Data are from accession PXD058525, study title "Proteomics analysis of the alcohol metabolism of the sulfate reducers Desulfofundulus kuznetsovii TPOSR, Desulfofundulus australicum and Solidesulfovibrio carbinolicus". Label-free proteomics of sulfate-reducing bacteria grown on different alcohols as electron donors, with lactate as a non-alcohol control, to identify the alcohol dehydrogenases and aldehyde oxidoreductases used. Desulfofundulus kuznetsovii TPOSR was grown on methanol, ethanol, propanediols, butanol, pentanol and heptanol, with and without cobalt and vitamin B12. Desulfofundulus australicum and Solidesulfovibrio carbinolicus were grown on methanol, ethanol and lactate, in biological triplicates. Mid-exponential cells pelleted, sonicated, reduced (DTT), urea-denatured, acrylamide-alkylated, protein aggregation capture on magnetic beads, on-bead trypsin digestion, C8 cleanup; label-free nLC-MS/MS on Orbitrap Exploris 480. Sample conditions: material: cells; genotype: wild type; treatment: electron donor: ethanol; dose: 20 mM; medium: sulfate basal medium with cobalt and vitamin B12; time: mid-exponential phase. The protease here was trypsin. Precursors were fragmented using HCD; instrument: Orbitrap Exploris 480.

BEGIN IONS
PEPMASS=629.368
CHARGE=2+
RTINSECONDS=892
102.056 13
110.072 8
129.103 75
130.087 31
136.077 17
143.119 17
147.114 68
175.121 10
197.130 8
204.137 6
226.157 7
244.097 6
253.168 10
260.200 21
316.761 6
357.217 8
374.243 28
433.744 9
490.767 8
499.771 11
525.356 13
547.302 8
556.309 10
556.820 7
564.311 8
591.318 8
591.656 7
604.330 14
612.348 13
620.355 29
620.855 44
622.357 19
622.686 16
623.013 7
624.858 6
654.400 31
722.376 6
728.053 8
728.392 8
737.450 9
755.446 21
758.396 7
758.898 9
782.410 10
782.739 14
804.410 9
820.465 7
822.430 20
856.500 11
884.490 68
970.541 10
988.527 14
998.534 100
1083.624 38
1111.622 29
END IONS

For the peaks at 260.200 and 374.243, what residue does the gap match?
Between the peaks lies a gap of 114.043, matching asparagine (N), for which the residue mass is 114.043.

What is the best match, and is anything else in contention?
LRALAETENLK
Confidence: 0.99
Other possibilities: none in contention

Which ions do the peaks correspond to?
| m/z | ion |
|---|---|
| 147.114 | y1 |
| 260.200 | y2 |
| 374.243 | y3 |
| 604.330 | y5 |
| 804.410 | y7 |
| 988.527 | y9 |
| 525.356 | b5 |
| 654.400 | b6 |
| 755.446 | b7 |
| 884.490 | b8 |
| 998.534 | b9 |
| 499.771 | b9(2+) |
| 1111.622 | b10 |
| 556.309 | b10(2+) |
| 129.103 | y1-18 |
| 130.087 | y1-17 |
| 357.217 | y3-17 |
| 970.541 | y9-18 |
| 564.311 | y10-17(2+) |
| 253.168 | b2-17 |
| 433.744 | b8-18(2+) |
| 490.767 | b9-18(2+) |
| 547.302 | b10-18(2+) |
| 856.500 | a8 |
| 1083.624 | a10 |
| 620.355 | p-18(2+) |
| 620.855 | p-17(2+) |
| 244.097 | internal EN |
| 102.056 | immonium E |

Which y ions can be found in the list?
y1, y2, y3, y5, y7 and y9.

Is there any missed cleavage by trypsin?
The chain stayed uncut after R2, which makes 1.